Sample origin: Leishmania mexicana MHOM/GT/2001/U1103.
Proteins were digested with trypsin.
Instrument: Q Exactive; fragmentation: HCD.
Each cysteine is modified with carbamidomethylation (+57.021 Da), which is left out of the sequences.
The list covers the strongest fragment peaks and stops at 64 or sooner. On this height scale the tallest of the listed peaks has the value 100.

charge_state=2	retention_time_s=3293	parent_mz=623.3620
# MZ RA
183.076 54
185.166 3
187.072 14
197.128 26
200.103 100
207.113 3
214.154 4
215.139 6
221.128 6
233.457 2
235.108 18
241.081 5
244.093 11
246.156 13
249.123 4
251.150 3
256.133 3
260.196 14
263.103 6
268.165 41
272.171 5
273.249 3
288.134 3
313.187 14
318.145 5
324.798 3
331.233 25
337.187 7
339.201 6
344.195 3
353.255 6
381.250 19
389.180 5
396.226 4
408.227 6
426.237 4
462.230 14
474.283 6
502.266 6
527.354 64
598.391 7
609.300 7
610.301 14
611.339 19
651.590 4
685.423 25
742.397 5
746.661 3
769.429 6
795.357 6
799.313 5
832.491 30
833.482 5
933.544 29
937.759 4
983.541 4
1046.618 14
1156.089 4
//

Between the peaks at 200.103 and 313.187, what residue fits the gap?
Subtraction gives 113.084, which matches the residue mass of leucine or isoleucine (L/I) (113.084).

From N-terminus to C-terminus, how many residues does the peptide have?
It has 12 residues.

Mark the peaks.
260.196  y2
331.233  y3
527.354  y5
598.391  y6
685.423  y7
832.491  y8
933.544  y9
1046.618  y10
200.103  b2
313.187  b3
183.076  b2-NH3
396.226  b4-H2O
197.128  int(PV)
207.113  int(FS-CO)
215.139  int(LT)
221.128  int(TF-CO)
235.108  int(FS)
249.123  int(TF)
268.165  int(APV)
339.201  int(APVA)
381.250  int(PVAL)

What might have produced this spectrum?
AQLTFSAPVALK (99%)

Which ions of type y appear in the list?
y2, y3, y5, y6, y7, y8, y9 and y10.